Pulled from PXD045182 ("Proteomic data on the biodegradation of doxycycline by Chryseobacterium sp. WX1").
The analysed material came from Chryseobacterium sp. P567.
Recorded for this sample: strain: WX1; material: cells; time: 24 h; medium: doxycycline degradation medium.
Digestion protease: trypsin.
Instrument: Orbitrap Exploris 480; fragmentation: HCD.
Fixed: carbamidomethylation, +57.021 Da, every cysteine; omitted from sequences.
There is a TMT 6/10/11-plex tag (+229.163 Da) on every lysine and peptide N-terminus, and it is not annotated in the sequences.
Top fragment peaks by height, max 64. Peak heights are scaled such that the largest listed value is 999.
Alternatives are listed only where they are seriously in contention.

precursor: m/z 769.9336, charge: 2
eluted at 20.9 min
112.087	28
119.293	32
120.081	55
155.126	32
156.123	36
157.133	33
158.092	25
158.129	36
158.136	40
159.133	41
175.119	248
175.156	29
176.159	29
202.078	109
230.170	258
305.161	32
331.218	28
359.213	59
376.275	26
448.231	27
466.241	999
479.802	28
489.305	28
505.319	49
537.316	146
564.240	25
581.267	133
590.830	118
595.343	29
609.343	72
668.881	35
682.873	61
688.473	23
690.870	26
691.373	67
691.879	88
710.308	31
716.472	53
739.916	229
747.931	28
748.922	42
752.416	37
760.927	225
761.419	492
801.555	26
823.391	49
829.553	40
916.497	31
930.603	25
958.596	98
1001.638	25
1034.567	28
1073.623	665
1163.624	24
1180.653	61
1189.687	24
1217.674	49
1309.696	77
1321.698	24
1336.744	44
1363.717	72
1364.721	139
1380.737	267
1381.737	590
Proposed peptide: EKLEDGSFR
Confidence: 99%
Modified residues: only the fixed ones | Elemental formula: C62[13C]8H113N15[15N]2O21 | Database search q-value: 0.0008 | Neutral mass: 1537.853 Da | Stretches of unproven order: G6-S7
Assigned peaks: 112.087 is imm(R-NH3); 120.081 is imm(F); 158.092 is y1-NH3; 175.119 is y1; 230.170 is cleaved tag; 305.161 is y2-NH3; 331.218 is a1; 359.213 is b1; 448.231 is y4-H2O; 466.241 is y4; 479.802 is b4++; 537.316 is b5++; 564.240 is y5-NH3; 581.267 is y5; 590.830 is y8++; 609.343 is b7++; 682.873 is b8++; 688.473 is a2; 710.308 is y6; 716.472 is b2; 760.927 is p-H2O++; 761.419 is p-NH3++; 801.555 is a3; 823.391 is y7; 829.553 is b3; 930.603 is a4; 958.596 is b4; 1073.623 is b5; 1163.624 is y8-NH3; 1180.653 is y8; 1189.687 is a7; 1217.674 is b7